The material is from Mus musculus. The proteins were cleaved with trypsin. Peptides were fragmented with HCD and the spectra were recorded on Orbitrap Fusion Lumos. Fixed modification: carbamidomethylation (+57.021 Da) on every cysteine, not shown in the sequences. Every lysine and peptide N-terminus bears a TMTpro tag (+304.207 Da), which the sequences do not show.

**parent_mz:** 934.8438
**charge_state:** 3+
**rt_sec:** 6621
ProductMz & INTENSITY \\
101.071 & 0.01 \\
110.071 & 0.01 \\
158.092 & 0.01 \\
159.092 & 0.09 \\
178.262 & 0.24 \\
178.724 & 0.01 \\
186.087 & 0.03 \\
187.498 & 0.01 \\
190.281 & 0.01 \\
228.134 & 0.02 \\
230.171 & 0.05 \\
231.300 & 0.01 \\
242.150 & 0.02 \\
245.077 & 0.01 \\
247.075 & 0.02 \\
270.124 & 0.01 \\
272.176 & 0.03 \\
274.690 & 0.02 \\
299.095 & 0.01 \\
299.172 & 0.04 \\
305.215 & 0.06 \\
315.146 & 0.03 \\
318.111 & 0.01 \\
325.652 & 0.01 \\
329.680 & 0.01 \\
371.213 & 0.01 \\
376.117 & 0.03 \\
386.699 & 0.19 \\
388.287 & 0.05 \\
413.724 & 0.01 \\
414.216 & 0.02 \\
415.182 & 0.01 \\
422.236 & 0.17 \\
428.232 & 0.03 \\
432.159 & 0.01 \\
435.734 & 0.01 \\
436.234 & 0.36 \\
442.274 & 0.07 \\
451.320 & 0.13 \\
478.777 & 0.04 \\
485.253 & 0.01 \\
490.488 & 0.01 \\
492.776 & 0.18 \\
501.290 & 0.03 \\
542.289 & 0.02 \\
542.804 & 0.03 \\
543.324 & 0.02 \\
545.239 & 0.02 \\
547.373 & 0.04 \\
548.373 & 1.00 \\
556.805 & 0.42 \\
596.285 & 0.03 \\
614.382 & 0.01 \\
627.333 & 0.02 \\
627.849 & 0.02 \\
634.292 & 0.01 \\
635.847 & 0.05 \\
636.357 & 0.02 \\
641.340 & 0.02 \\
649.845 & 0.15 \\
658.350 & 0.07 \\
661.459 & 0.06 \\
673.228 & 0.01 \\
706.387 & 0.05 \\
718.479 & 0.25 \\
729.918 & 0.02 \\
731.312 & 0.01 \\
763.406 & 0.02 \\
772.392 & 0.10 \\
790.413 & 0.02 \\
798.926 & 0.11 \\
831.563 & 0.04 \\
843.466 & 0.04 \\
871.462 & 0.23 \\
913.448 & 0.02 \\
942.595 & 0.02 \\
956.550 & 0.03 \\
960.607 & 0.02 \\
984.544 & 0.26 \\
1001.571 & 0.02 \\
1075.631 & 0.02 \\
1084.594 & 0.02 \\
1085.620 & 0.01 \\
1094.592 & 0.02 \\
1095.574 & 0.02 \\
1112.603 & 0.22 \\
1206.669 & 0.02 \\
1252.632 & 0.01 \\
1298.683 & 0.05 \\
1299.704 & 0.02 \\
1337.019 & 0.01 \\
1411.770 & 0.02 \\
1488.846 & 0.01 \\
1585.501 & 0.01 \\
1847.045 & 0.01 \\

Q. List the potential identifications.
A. HTDNVIQWLNAMDEIGLPK, probability 99%

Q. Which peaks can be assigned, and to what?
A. y1 +K at 451.320; y2 +P at 548.373; y2^2 at 274.690; y3 +L at 661.459; y4 +G at 718.479; y5 +I at 831.563; y6 +E at 960.607; y7 +D at 1075.631; y8 +M at 1206.669; b1 +H at 442.274; b2 +T at 543.324; b3 +D at 658.350; b3^2 at 329.680; b4 +N at 772.392; b4^2 at 386.699; b5 +V at 871.462; b5^2 at 436.234; b6 +I at 984.544; b6^2 at 492.776; b7 +Q at 1112.603; b7^2 at 556.805; b8 +W at 1298.683; b8^2 at 649.845; b9 +L at 1411.770; b9^2 at 706.387; b10^2 +N at 763.406; b11^2 +A at 798.926; y6-H2O at 942.595; b7-H2O at 1094.592; b7-NH3 at 1095.574; b11-NH3^2 at 790.413; b13-NH3^2 at 913.448; a5 at 843.466; a6 at 956.550; internal NA-CO at 158.092; internal NA at 186.087; internal LN at 228.134; internal IQ at 242.150; internal DE at 245.077; internal MD at 247.075; internal LNA at 299.172; internal QW at 315.146; internal AMD at 318.111; internal MDE at 376.117; internal WLN at 414.216; internal DEIG at 415.182; internal IQW at 428.232; internal NAMD at 432.159; internal WLNA at 485.253; immonium Q at 101.071; immonium H at 110.071; immonium W at 159.092; whole tag at 305.215

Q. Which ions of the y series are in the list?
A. y1, y2, y3, y4, y5, y6, y7 and y8.

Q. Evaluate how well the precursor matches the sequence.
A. The computed m/z is 934.8417; the error is therefore +2.3 ppm.